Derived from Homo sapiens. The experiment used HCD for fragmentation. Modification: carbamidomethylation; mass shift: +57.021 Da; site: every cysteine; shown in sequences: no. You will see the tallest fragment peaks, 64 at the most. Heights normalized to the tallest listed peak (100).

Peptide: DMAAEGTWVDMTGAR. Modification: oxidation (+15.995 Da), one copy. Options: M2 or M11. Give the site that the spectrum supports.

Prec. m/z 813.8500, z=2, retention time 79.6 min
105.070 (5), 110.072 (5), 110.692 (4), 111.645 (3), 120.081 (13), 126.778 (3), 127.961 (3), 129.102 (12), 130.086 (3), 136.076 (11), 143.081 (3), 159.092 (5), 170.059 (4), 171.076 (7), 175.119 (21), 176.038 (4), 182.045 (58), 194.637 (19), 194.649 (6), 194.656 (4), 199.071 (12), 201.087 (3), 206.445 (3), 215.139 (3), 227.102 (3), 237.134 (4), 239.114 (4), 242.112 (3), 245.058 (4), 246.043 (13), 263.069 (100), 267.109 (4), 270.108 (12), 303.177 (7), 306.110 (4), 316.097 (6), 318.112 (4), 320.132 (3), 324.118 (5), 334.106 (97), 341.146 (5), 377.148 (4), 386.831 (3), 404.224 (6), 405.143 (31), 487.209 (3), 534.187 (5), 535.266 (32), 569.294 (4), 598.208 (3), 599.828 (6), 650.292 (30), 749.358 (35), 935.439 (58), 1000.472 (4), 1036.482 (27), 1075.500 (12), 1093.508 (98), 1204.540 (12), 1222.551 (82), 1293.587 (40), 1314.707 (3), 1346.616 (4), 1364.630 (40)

Site: M2. Peptide: DM[Oxidation]AAEGTWVDMTGAR. Judged by b2 at 263.069, b3 at 334.106 and y10 at 1093.508, the fit is to M2 and not to M11.

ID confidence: 99%
Fragment assignments:
143.081,int. AA
159.092,immonium W
175.119,y1
199.071,b2-CH4SO
201.087,int. AE
245.058,b2-H2O
263.069,b2
270.108,b3-CH4SO
303.177,y3
306.110,a3
316.097,b3-H2O
334.106,b3
341.146,b4-CH4SO
377.148,a4
404.224,y4
405.143,b4
534.187,b5
535.266,y5
650.292,y6
749.358,y7
935.439,y8
1036.482,y9
1075.500,y10-H2O
1093.508,y10
1204.540,y11-H2O
1222.551,y11
1293.587,y12
1346.616,y13-H2O
1364.630,y13